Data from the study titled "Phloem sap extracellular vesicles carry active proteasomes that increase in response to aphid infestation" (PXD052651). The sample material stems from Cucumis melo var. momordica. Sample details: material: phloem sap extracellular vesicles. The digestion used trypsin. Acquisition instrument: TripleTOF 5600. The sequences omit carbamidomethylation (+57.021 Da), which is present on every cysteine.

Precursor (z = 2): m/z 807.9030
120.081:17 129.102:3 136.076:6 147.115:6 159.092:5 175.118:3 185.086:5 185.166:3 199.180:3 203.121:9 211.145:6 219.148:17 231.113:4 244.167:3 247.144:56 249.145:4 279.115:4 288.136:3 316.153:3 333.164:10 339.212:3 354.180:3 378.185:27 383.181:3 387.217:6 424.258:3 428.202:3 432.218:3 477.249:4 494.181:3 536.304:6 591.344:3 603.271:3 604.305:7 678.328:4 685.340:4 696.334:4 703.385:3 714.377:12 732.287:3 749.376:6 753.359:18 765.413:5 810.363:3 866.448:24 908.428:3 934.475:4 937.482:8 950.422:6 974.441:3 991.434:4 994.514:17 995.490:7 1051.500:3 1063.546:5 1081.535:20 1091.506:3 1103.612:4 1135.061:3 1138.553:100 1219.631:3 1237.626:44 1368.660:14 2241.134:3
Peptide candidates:
- VFMVGSGALGCEFLK (prob. 99%)
Chemical formula: C73H115N17O20S2; Precursor error: -1.9 ppm; Explained intensity: 69%; Bond coverage: 11 of 14; Protein: E1 ubiquitin-activating enzyme (E5676_scaffold615G00120, A0A5A7VQ32); Observed mass: 1613.791 Da; Residues whose order the peaks leave open: V1-F2, E12-L14
Annotated peaks: 147.115: y1, 536.304: y4, 696.334: y5, 753.359: y6, 866.448: y7, 937.482: y8, 994.514: y9, 1081.535: y10, 1138.553: y11, 1237.626: y12, 1368.660: y13, 247.144: b2, 378.185: b3, 477.249: b4, 678.328: b7, 749.376: b8, 129.102: y1-H2O, 1219.631: y12-H2O, 219.148: a2, 279.115: FM internal, 288.136: MVG internal, 120.081: imm(F)